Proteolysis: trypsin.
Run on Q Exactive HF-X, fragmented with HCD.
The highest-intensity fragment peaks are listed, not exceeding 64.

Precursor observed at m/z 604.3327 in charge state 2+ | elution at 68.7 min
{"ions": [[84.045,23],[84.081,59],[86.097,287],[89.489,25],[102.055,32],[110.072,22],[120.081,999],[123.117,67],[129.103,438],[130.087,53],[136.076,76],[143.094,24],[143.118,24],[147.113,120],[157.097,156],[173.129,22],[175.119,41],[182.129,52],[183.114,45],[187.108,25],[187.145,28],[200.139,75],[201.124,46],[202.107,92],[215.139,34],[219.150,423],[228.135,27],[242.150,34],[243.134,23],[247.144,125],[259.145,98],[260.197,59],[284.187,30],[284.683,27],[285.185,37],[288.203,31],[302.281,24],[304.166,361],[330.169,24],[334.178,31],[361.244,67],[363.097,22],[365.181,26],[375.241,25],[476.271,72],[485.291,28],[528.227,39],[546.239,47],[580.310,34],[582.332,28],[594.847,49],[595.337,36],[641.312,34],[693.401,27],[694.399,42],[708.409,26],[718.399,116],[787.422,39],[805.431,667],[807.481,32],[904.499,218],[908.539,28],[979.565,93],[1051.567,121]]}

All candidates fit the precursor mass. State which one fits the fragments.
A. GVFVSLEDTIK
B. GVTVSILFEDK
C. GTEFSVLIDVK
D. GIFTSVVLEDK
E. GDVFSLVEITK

A, that is, GVFVSLEDTIK. The b and y ion matches total 10 for A, 3 for B, 1 for C, 1 for D and 2 for E.

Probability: 99%
Peak annotations: 84.045 (imm. E-H2O), 84.081 (imm. K-NH3), 86.097 (imm. L/I), 102.055 (imm. E), 120.081 (imm. F), 129.103 (a2), 130.087 (y1-NH3), 147.113 (y1), 157.097 (b2), 173.129 (SL-CO internal), 183.114 (SL-H2O internal), 187.108 (VS internal), 187.145 (TI-CO internal), 201.124 (SL internal), 215.139 (TI internal), 219.150 (VF-CO internal), 243.134 (LE internal), 247.144 (VF internal), 260.197 (y2), 304.166 (b3), 334.178 (FVS internal), 361.244 (y3), 476.271 (y4), 718.399 (y6), 787.422 (y7-H2O), 805.431 (y7), 904.499 (y8), 1051.567 (y9)